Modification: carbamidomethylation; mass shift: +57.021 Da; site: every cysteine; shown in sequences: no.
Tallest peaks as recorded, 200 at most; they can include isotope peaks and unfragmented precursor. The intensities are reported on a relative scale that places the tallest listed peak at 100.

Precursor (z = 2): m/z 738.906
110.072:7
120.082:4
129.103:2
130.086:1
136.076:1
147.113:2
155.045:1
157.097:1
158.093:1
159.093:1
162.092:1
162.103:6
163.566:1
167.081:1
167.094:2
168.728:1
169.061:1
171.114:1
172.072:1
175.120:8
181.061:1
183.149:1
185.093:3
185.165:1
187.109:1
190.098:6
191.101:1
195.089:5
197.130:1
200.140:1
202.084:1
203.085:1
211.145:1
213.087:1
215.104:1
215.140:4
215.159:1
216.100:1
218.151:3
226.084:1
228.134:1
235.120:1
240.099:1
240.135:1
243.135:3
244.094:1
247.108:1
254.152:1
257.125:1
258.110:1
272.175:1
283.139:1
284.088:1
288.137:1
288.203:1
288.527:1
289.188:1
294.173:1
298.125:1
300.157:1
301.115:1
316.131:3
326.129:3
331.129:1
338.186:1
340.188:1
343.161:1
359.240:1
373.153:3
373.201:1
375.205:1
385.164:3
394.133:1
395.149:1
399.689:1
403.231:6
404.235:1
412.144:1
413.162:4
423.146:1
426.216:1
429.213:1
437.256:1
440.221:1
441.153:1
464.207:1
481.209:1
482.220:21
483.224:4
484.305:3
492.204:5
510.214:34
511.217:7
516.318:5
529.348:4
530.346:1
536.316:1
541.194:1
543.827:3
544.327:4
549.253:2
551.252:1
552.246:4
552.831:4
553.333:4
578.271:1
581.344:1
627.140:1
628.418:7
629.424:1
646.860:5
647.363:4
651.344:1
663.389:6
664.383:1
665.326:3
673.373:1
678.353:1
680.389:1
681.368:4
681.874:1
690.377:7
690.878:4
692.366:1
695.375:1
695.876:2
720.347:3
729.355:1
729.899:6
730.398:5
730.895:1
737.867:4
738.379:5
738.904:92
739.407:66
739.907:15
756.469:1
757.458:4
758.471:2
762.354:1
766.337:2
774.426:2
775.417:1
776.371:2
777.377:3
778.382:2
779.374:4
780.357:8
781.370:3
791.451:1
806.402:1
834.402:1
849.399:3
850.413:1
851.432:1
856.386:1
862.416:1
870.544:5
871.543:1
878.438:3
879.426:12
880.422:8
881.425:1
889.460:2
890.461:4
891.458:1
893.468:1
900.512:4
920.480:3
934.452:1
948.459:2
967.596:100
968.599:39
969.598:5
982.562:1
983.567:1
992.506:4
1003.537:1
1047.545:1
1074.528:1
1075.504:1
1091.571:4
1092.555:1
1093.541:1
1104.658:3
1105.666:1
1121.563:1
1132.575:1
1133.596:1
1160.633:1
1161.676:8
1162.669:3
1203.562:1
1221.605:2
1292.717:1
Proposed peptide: PSMGHPLEVGLALR (99%)
PTMs: none
Chemical formula: C65H109N19O18S
Calculated monoisotopic mass: 1475.7919 Da
Intensity explained: 71%
Cleavages seen: 12 of 13
From protein: Mediator of RNA polymerase II transcription subunit 16 (MED16, Q9Y2X0)
Location: 459-472
Organism: Homo sapiens
Measured neutral mass: 1475.797 Da
Peak assignments:
ion	m/z
Imm-H	110.072
a2	157.097
y1-NH3	158.093
b2-H2O	167.081
internal-GH-CO	167.094
internal-GL	171.114
y1	175.120
internal-PL-CO	183.149
b2	185.093
internal-GH	195.089
internal-PL	211.145
internal-LE-CO	215.140
internal-HP	235.120
internal-LE	243.135
a3	288.137
y2	288.203
b3-H2O	298.125
b3	316.131
internal-MGH	326.129
internal-PLE	340.188
y3	359.240
b4	373.153
internal-SMGH	413.162
a5	482.220
a5 13C	483.224
y9 2+	484.305
b5-H2O	492.204
b5	510.214
b5 13C	511.217
y5	529.348
y10-H2O 2+	543.827
y10-H2O 2+ 13C	544.327
y10 2+	552.831
y10 2+ 13C	553.333
y11 2+	581.344
y6	628.418
y6 13C	629.424
y12 2+	646.860
y12 2+ 13C	647.363
y13-H2O 2+	681.368
y13-H2O 2+ 13C	681.874
y13 2+	690.377
y13 2+ 13C	690.878
b7	720.347
precursor-H2O 2+	729.899
precursor-H2O 2+ 13C	730.398
precursor-H2O 2+ 13C2	730.895
precursor 2+	738.904
precursor 2+ 13C	739.407
precursor 2+ 13C2	739.907
y7	757.458
b8	849.399
y8	870.544
y8 13C	871.543
b9	948.459
y9	967.596
y9 13C	968.599
y9 13C2	969.598
y10	1104.658
y10 13C	1105.666
y11	1161.676
y12	1292.717

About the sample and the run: Organism: Homo sapiens. Fragmentation was done with HCD.